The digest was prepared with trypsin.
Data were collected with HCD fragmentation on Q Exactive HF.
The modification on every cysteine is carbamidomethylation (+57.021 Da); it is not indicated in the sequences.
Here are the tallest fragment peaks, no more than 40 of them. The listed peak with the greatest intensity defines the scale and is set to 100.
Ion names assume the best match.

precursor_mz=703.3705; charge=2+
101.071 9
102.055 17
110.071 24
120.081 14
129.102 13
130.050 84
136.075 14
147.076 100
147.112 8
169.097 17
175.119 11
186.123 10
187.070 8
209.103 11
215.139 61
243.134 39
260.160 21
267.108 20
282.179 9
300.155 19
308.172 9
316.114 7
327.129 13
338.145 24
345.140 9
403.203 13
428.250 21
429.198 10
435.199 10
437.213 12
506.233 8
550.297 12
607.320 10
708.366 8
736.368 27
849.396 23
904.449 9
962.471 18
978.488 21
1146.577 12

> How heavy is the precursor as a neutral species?
From (m/z − 1.00728) × 2 we get 1404.726 Da.

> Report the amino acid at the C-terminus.
Glutamine, Q.

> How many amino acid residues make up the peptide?
13 residues in total.

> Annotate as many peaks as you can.
- y1, 147.08
- y2, 260.16
- y4, 428.25
- b2, 243.13
- b3, 300.16
- b4, 429.20
- b9, 978.49
- b11, 1146.58
- y1-NH3, 130.05
- a2, 215.14
- internal PA, 169.10
- internal EG, 187.07
- internal AH, 209.10
- internal HE, 267.11
- internal PAI, 282.18
- internal VAH, 308.17
- internal EGE, 316.11
- internal AHE, 338.15
- internal AHEP, 435.20
- internal VAHE, 437.21
- Q immonium, 101.07
- E immonium, 102.06
- H immonium, 110.07

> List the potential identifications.
#1 LEGELVAHEPAIQ (very high, 99%)

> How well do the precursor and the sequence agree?
Using the theoretical m/z of 703.3697, one obtains an error of +1.1 ppm.

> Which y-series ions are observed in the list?
y1, y2 and y4.